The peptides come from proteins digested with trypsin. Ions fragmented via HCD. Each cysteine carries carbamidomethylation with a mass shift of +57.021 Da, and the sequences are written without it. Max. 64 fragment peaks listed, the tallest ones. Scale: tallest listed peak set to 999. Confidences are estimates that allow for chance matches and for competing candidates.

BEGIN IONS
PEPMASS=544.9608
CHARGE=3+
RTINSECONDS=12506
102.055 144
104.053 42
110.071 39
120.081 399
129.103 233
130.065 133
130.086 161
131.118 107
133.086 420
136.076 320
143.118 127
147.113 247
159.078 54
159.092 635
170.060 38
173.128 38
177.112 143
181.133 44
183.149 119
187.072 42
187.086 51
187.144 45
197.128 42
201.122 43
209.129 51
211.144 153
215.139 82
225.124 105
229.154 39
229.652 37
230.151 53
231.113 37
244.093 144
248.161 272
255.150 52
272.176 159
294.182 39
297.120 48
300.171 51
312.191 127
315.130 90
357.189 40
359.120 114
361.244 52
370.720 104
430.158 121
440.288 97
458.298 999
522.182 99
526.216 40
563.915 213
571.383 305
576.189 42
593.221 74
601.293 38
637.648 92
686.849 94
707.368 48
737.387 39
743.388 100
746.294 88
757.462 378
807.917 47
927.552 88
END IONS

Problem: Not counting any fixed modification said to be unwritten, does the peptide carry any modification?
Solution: None to report.

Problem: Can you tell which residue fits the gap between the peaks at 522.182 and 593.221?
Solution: They sit 71.039 apart, and that matches alanine (A) (residue mass 71.037).

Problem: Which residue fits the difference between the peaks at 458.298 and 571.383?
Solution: Here the gap is 113.085, a match for leucine or isoleucine (L/I) with its residue mass of 113.084.

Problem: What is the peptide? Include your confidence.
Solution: YDNEAIGLWLPLTK 0.99

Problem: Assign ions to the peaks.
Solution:
458.298 → y4
159.092 → imm. W
757.462 → y6
136.076 → imm. Y
571.383 → y5
248.161 → y2
147.113 → y1
129.103 → y1-18
130.086 → y1-17
272.176 → internal LW-28
211.144 → internal LP
244.093 → internal NE
102.055 → imm. E
312.191 → internal PLT
430.158 → internal DNEA
183.149 → internal LP-28
359.120 → internal DNE
370.720 → y6-17^2
522.182 → b4
440.288 → y4-18
315.130 → internal NEA
746.294 → b7-17
215.139 → internal LT
593.221 → b5
230.151 → y2-18
361.244 → y3
300.171 → internal LW
297.120 → internal NEA-18
187.144 → internal LT-28
197.128 → internal LT-18
576.189 → b5-17
357.189 → internal GLW
294.182 → internal PLT-18
229.652 → y4^2

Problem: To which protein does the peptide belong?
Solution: Lysine-specific demethylase 3A (KDM3A, Q9Y4C1), residues 595 to 608.

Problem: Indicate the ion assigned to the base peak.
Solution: m/z 458.298, ion y4, the last 4 residues (PLTK), charge 1+.

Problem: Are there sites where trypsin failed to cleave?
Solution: Count: 0.